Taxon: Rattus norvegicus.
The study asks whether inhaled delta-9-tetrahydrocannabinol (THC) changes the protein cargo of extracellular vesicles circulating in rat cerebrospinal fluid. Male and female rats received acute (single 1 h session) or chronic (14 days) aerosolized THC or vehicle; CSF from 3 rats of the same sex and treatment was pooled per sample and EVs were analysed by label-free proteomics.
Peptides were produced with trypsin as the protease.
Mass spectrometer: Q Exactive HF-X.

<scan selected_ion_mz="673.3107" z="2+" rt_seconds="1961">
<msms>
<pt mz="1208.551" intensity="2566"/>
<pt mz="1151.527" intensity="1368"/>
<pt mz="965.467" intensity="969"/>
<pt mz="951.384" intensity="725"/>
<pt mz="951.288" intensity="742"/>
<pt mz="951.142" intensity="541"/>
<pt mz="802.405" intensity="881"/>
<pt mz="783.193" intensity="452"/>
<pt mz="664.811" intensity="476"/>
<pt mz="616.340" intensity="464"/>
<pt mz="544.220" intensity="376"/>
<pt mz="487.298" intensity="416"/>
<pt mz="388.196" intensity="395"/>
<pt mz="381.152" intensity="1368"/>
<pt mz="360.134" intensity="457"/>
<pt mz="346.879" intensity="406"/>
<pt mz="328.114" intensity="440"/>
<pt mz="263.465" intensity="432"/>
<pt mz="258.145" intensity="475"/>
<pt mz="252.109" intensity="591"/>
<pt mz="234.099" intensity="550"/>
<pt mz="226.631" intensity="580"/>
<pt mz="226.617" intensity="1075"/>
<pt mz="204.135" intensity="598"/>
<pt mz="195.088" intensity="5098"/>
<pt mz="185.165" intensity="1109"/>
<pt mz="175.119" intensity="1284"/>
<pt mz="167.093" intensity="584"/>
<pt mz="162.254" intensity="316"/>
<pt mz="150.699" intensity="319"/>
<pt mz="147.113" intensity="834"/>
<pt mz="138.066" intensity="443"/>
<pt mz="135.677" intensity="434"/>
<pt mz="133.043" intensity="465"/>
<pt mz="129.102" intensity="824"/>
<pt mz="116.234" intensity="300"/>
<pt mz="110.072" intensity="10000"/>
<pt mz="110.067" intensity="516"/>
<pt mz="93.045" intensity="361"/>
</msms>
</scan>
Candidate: HGGEYGEEALQR
Match confidence: almost certain
Modified residues: none; Formula: C56H84N18O21; Precursor error: +0.7 ppm; Intensity explained: 66%; Bond coverage: 8 of 11; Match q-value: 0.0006; Precursor neutral mass: 1344.607 Da; Cleavage: one end was not made by the enzyme; Residues whose order the peaks leave open: G6-E7, A9-Q11
Identified fragments:
* 175.119 = y1 +R
* 487.298 = y4 +ALQ
* 616.340 = y5 +E
* 802.405 = y7 +GE
* 965.467 = y8 +Y
* 1151.527 = y10 +GE
* 1208.551 = y11 +G
* 195.088 = b2 +HG
* 252.109 = b3 +G
* 381.152 = b4 +E
* 544.220 = b5 +Y
* 234.099 = b3-18
* 167.093 = a2
* 110.072 = imm. H